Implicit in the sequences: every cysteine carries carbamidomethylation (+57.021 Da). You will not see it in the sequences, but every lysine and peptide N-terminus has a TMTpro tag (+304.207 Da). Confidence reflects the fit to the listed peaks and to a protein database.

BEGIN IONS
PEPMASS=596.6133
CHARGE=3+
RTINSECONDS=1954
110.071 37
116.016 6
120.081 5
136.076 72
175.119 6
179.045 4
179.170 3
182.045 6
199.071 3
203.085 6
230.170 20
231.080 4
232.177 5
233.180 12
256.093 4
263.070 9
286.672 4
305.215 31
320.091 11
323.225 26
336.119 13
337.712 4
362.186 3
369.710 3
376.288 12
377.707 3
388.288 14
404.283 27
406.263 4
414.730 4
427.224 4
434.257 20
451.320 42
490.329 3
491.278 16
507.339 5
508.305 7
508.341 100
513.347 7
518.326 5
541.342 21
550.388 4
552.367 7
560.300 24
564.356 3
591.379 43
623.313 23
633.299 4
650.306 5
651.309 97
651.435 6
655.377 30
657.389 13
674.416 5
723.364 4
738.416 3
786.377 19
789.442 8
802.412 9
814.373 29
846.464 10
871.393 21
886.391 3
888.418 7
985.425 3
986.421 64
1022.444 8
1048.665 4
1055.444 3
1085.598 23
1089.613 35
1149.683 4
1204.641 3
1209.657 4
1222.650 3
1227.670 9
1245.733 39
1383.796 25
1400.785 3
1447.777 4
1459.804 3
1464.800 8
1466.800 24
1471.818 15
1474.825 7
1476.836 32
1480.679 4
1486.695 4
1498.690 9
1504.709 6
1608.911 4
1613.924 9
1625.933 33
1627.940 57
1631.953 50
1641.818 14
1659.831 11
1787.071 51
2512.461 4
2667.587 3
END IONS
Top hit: EGCYGDM(+15.99)M(+15.99)GK
Estimated confidence: very high
Modifications: oxidation on M7 and oxidation on M8
Intensity explained: 42%
Backbone bonds with an ion: 9 of 9
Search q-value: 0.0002
Protein match: Versican core protein (Fragments) (Vcan, Q9ERB4)
Species: Rattus norvegicus
Measured neutral mass: 1786.818 Da
Residues the ladder does not order: none
Peak identities:
136.08 → imm Y
305.22 → intact tag
320.09 → int. GDM(+15.99)
336.12 → int. YGD
406.26 → a1
434.26 → b1
451.32 → y1
490.33 → y2-H2O
491.28 → b2
508.34 → y2
591.38 → y3-CH4SO
623.31 → a3
633.30 → b3-H2O
651.31 → b3
655.38 → y3
738.42 → y4-CH4SO
786.38 → a4
802.41 → y4
814.37 → b4
871.39 → b5
986.42 → b6

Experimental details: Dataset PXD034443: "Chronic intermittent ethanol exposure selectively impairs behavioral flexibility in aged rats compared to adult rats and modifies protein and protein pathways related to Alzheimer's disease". The sample material stems from Rattus norvegicus. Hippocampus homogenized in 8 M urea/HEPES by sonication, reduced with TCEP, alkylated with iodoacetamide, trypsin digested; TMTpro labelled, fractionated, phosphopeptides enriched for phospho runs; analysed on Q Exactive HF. Protein digestion was performed with trypsin. The peptides were measured on Q Exactive HF.